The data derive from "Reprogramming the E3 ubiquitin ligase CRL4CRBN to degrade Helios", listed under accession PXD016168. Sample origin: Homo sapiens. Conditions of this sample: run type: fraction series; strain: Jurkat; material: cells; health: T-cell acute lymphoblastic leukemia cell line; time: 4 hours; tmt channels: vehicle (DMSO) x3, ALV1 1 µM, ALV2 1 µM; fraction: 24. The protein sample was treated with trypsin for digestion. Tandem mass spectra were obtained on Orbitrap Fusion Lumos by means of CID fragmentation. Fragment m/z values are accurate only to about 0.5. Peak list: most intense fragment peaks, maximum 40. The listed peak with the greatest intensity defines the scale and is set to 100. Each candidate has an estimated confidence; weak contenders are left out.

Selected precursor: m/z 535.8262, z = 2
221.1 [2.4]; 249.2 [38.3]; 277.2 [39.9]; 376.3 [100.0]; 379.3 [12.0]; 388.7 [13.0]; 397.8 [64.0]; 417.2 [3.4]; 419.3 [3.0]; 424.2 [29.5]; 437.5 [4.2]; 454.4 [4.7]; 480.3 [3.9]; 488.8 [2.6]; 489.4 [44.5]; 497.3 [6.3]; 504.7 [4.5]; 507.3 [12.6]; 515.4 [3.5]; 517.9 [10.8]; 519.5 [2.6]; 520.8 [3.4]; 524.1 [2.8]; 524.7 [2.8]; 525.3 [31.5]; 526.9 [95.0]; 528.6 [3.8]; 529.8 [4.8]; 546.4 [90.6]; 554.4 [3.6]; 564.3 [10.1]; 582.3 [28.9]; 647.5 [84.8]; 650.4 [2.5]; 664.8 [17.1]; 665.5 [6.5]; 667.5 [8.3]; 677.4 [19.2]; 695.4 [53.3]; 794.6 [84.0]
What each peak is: y1 +K[TMT6plex] at 376.3 | y2 +L at 489.4 | y3 +G at 546.4 | y4 +T at 647.5 | y5 +F at 794.6 | y5++ at 397.8 | y6++ +L at 454.4 | b2 +YL at 277.2 | b3 +F at 424.2 | b4 +T at 525.3 | b5 +G at 582.3 | b6 +L at 695.4 | y5-H2O++ at 388.7 | b4-H2O at 507.3 | b5-H2O at 564.3 | b6-H2O at 677.4 | a2 at 249.2 | a4 at 497.3 | a5 at 554.4 | a6 at 667.5 | precursor-H2O++ at 526.9
Suggested sequence: YLFTGLK[TMT6plex] (confidence 0.99)
PTMs: a TMT 6/10/11-plex tag on K7 | Chemical formula: C50[13C]4H84N9[15N]O12 | Bonds covered: 6 of 6 | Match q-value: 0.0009 | Source protein: Ubiquitin carboxyl-terminal hydrolase 14 (USP14, P54578) | Protein positions: 285-291 | Organism: Homo sapiens | Neutral mass: 1069.638 Da | Order taken from the database: none